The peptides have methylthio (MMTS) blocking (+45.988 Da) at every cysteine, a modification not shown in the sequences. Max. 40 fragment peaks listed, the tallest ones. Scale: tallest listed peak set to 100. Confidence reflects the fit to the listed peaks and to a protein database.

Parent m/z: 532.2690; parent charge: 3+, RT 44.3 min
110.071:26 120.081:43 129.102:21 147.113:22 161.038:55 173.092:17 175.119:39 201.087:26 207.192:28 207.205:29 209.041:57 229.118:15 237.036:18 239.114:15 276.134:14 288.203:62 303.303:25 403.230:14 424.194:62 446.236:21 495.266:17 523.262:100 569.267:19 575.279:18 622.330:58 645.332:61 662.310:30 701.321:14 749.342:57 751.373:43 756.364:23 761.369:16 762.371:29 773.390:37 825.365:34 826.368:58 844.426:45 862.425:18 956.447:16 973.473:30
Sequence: HTNAVVEAQNQDLR 0.99
PTMs: none
Precursor mass error: -0.5 ppm
Explained intensity: 53%
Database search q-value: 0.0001
Species: Mus musculus
Ion assignments:
| m/z | ion |
|---|---|
| 110.071 | immonium H |
| 173.092 | int(EA-CO) |
| 175.119 | y1 |
| 201.087 | int(EA) |
| 229.118 | int(VE) |
| 239.114 | b2 |
| 288.203 | y2 |
| 403.230 | y3 |
| 424.194 | b4 |
| 495.266 | a5 |
| 523.262 | b5 |
| 622.330 | b6 |
| 645.332 | y5 |
| 751.373 | b7 |
| 756.364 | y6-NH3 |
| 773.390 | y6 |
| 844.426 | y7 |
| 956.447 | y8-NH3 |
| 973.473 | y8 |

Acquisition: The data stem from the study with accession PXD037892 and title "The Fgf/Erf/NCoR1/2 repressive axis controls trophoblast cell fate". Taxonomy: Mus musculus. Anti-FLAG M2 co-immunoprecipitation from nuclear extracts of Tbl1x-3xFlag trophoblast stem cells; on-bead trypsin/LysC digestion; nano RSLC coupled to Orbitrap Fusion Lumos or Q Exactive HF. Recorded for this sample: strain: TSGFP trophoblast stem cell line; material: trophoblast stem cells; genotype: Tbl1x-3xFlag overexpression; treatment: PD0325901; dose: 3 µM; extract: anti-FLAG co-immunoprecipitation of nuclear extract, on-bead digest; method: Q Exactive HF. Enzyme used for proteolysis: trypsin. Fragmentation was done with HCD.